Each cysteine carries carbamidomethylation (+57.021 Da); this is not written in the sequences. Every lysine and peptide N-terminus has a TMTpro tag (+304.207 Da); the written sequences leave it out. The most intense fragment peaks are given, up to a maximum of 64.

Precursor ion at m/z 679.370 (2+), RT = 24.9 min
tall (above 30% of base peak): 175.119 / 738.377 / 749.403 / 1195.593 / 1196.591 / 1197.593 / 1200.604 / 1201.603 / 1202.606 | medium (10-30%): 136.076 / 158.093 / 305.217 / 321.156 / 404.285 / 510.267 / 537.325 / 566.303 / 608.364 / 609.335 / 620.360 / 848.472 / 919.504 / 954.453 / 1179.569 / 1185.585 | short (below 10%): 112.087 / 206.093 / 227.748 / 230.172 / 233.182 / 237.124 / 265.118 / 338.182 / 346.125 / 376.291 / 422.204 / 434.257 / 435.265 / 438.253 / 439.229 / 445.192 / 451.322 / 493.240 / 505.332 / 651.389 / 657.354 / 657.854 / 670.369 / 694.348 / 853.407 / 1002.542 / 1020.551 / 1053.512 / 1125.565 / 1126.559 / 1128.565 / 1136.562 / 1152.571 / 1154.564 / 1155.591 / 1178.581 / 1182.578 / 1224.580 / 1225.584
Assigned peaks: 175.119 is y1, 338.182 is y2, 439.229 is y3, 510.267 is y4, 609.335 is y5, 738.377 is y6, 853.407 is y7, 954.453 is y8, 404.285 is b1, 505.332 is b2, 620.360 is b3, 749.403 is b4, 848.472 is b5, 919.504 is b6, 1020.551 is b7, 158.093 is y1-NH3, 321.156 is y2-NH3, 422.204 is y3-NH3, 493.240 is y4-NH3, 1002.542 is b7-H2O, 376.291 is a1, 670.369 is parent-H2O++, 346.125 is TDE internal, 445.192 is TDEV internal, 112.087 is imm R-NH3, 136.076 is imm Y, 305.217 is cleaved tag
Likeliest peptide: VTDEVATYR
Match probability: 99%
Molecular formula: C53[13C]7H97N13[15N]2O20
Backbone bonds with an ion: 8 of 8
Protein: Terminal nucleotidyltransferase 4B (TENT4B, Q8NDF8)
Position in protein: 417-425
Protein's organism: Homo sapiens
Stretches of unproven order: none

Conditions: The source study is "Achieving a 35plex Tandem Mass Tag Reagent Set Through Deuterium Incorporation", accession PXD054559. Sample: Homo sapiens. Sample conditions: material: cells. Proteolytic enzyme: trypsin. The technique used to fragment the peptides was HCD.